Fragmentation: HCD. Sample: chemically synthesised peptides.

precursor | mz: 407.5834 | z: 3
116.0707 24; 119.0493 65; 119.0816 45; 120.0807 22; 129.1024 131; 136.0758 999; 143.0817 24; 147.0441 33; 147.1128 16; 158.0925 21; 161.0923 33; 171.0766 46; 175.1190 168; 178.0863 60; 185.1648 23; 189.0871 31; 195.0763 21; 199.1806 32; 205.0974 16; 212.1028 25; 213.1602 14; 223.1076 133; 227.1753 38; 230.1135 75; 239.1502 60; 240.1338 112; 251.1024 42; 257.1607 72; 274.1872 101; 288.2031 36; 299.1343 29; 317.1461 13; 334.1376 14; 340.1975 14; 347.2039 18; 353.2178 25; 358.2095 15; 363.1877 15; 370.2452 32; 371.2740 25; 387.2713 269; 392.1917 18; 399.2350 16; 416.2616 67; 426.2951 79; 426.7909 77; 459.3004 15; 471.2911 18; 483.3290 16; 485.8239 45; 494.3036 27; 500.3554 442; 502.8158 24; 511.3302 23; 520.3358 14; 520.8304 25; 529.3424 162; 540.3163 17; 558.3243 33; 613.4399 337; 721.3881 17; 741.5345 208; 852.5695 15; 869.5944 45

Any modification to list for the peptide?
None to report.

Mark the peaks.
| m/z | ion |
|---|---|
| 175.1190 | y1 |
| 274.1872 | y2 |
| 387.2713 | y3 |
| 500.3554 | y4 |
| 613.4399 | y5 |
| 741.5345 | y6 |
| 371.2740 | y6^2 |
| 869.5944 | y7 |
| 485.8239 | y8^2 |
| 529.3424 | y9^2 |
| 251.1024 | b2 |
| 721.3881 | b6 |
| 158.0925 | y1-NH3 |
| 257.1607 | y2-NH3 |
| 370.2452 | y3-NH3 |
| 483.3290 | y4-NH3 |
| 852.5695 | y7-NH3 |
| 426.7909 | y7-NH3^2 |
| 520.3358 | y9-H2O^2 |
| 520.8304 | y9-NH3^2 |
| 334.1376 | b3-H2O |
| 223.1076 | a2 |
| 161.0923 | internal ST-CO |
| 171.0766 | internal ST-H2O |
| 185.1648 | internal LV-CO |
| 189.0871 | internal ST |
| 199.1806 | internal IL-CO |
| 212.1028 | internal TQ-H2O |
| 213.1602 | internal LV |
| 227.1753 | internal IL |
| 230.1135 | internal TQ |
| 299.1343 | internal STQ-H2O |
| 317.1461 | internal STQ |
| 340.1975 | internal TQK-H2O |
| 358.2095 | internal TQK |
| 471.2911 | internal TQKI |
| 136.0758 | immonium Y |

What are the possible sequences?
{"YSTQKILLVR": "high"}

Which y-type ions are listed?
y1, y2, y3, y4, y5, y6, y7, y8 and y9.

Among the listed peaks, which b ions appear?
b2 and b6.

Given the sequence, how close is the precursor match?
Calculated m/z: 407.5836; error: -0.4 ppm.

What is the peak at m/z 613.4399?
Assignment for m/z 613.4399: y5, i.e. the last 5 residues (ILLVR), charge 1+.